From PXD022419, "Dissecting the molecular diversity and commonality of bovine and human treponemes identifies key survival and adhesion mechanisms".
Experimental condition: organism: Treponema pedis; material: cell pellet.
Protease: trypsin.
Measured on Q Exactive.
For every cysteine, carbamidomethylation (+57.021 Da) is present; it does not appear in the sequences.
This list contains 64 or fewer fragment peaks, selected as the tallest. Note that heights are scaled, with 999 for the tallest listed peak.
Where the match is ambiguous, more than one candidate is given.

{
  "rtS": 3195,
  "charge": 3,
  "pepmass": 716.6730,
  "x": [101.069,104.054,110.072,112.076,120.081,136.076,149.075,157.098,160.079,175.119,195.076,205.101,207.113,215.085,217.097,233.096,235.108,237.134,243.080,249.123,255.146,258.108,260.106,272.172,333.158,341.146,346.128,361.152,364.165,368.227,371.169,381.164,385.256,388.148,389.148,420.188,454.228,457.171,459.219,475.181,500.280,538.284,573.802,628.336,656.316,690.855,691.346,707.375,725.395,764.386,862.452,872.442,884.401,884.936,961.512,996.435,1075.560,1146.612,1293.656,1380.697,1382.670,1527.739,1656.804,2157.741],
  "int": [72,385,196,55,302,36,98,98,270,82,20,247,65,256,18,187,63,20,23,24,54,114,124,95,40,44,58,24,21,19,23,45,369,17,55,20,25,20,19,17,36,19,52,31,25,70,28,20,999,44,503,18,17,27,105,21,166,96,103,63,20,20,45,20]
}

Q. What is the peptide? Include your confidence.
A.
* MTMQEFSFANVHPQDLPR | 0.99

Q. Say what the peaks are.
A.
101.069  imm(Q)
104.054  imm(M)
110.072  imm(H)
120.081  imm(F)
175.119  y1
205.101  a2
207.113  int. FS-CO
215.085  b2-H2O
217.097  int. FS-H2O
233.096  b2
235.108  int. FS
237.134  int. VH
255.146  y2-NH3
258.108  int. QE
260.106  int. MQ
272.172  y2
341.146  int. PQD
346.128  b3-H2O
361.152  int. TMQ
368.227  y3-NH3
385.256  y3
389.148  int. MQE
420.188  int. SFAN
454.228  int. PQDL
500.280  y4
538.284  y9++
573.802  y10++
628.336  y5
690.855  y12++
707.375  y6-H2O
725.395  y6
764.386  y13++
862.452  y7
961.512  y8
1075.560  y9
1146.612  y10
1293.656  y11
1380.697  y12
1656.804  y14